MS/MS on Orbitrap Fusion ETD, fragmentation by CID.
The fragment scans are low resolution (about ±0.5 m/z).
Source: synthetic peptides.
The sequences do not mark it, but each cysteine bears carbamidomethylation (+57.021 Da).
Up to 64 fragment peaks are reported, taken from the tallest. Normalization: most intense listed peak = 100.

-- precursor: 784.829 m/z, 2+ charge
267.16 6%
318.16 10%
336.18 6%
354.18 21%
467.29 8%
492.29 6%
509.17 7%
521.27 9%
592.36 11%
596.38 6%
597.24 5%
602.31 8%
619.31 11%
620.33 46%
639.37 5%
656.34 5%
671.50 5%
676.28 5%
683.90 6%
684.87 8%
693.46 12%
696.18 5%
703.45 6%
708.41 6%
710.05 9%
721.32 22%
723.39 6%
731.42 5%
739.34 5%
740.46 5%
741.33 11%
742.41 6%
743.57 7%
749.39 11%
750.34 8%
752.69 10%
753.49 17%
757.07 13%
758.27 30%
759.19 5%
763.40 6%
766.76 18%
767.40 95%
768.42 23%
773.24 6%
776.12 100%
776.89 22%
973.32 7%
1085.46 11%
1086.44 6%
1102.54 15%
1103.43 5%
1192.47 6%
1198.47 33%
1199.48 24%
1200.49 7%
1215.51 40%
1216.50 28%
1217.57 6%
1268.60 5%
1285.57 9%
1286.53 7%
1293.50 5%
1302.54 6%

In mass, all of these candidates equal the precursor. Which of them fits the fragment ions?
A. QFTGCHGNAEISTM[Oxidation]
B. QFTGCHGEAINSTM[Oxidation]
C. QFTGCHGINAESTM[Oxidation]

A fits best.

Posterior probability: 99%
Annotated peaks:
y2	267.16
y3-H2O	336.18
y3	354.18
y4	467.29
y5	596.38
a6	703.45
b6	731.42
y7-H2O	763.40
precursor-H2O++	776.12
b9	973.32
b10-NH3	1085.46
b10-NH3 13C	1086.44
b10	1102.54
b10 13C	1103.43
y11	1192.47
b11-NH3	1198.47
b11-NH3 13C	1199.48
b11	1215.51
b11 13C	1216.50
b12-NH3	1285.57
b12-NH3 13C	1286.53
y12	1293.50
b12	1302.54